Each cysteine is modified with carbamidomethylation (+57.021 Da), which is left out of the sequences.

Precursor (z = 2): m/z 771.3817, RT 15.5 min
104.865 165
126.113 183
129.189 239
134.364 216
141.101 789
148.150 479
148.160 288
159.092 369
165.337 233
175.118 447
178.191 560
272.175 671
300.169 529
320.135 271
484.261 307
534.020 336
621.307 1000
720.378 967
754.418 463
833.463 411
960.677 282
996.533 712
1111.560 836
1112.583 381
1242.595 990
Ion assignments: W immonium = 159.092; y1 = 175.118; a2 = 272.175; b2 = 300.169; y5 = 621.307; y6 = 720.378; y7 = 833.463; y8 = 996.533; y9 = 1111.560; y10 = 1242.595
Proposed peptides:
  IWMDYLVFANNR (almost certain, 99%)
Precursor mass error: -0.5 ppm; Explained intensity: 57%; Bond coverage: 7 of 11; Neutral mass: 1540.749 Da

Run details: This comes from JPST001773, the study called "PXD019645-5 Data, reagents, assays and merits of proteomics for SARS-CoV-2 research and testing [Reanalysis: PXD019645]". The digesting enzyme was trypsin. The instrument in this experiment was Orbitrap Fusion Lumos.